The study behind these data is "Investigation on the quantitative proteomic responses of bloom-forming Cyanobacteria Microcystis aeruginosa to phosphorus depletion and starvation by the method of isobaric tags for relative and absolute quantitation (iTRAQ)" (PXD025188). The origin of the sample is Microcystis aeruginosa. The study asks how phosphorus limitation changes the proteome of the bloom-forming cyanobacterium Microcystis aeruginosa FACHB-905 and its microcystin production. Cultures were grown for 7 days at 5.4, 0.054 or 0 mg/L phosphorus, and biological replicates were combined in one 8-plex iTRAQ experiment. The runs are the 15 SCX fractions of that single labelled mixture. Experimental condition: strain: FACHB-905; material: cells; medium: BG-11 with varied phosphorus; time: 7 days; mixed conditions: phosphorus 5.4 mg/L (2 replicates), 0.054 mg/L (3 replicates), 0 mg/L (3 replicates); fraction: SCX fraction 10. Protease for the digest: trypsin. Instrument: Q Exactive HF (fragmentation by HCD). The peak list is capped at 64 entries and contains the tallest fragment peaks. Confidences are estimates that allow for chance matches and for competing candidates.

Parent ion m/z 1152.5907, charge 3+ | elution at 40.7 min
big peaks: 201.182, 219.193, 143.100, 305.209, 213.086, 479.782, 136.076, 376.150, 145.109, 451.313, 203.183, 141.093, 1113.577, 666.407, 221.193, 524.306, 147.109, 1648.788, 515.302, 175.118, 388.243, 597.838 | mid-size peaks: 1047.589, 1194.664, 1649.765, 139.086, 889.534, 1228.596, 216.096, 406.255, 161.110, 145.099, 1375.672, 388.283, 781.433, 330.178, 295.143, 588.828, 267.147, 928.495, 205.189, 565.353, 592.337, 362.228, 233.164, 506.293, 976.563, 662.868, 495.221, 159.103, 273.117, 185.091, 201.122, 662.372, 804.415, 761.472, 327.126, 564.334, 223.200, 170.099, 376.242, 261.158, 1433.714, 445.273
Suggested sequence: (itraq8)-TWPDGC(cam)LGLAK(itraq8)PGEFC(cam)TQALVQGWR (60%); else (itraq8)-GGK(itraq8)EEGEEAEGPEASVETPEK(itraq8)VER (10%); else other (30%)
Observed mass: 3454.750 Da
Labelled peaks under the best match: 175.118 (y1), 305.209 (tag ion), 406.255 (b1), 564.334 (a2), 592.337 (b2), 804.415 (b4), 1375.672 (b10), 1648.788 (y14)